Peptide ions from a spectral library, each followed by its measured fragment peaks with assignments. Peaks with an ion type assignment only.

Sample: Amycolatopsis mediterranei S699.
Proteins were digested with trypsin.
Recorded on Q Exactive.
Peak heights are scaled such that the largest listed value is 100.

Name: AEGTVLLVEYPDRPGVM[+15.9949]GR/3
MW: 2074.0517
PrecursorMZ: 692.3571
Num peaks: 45
155.081 13 int PG
159.077 6 int GT
173.092 53 a2
173.129 6 int TV-CO
175.119 16 y1
185.165 12 int VL-CO
199.180 28 int LL-CO
201.086 55 b2
201.123 5 int TV
213.159 6 int VL
227.175 45 int LL
240.134 18 int GTV-H2O
258.109 20 b3
258.144 5 int GTV
265.118 15 int EY-CO
270.109 13 int EGT-H2O
288.121 4 int EGT
293.113 5 int EY
326.243 5 int VLL
341.143 27 b4-H2O
359.154 15 b4
362.714 4 y7-CH4SO 2+
394.712 23 y7 2+
440.215 19 b5-H2O
458.220 6 b5
492.241 5 y9-NH3 2+
500.755 13 y9 2+
550.283 23 y10-CH4SO 2+
553.298 7 b6-H2O
582.287 34 y10 2+
614.809 13 y11-CH4SO 2+
646.807 31 y11 2+
664.340 54 y12-CH4SO 2+
696.341 70 y12 2+
720.883 61 y13-CH4SO 2+
724.421 5 y7-CH4SO
752.881 86 y13 2+
777.426 79 y14-CH4SO 2+
809.424 100 y14 2+
826.959 39 y15-CH4SO 2+
858.960 48 y15 2+
905.997 54 y17-CH4SO 2+
928.990 6 y17-H2O 2+
937.993 44 y17 2+
983.461 8 y9-NH3
Assignment confidence: 98%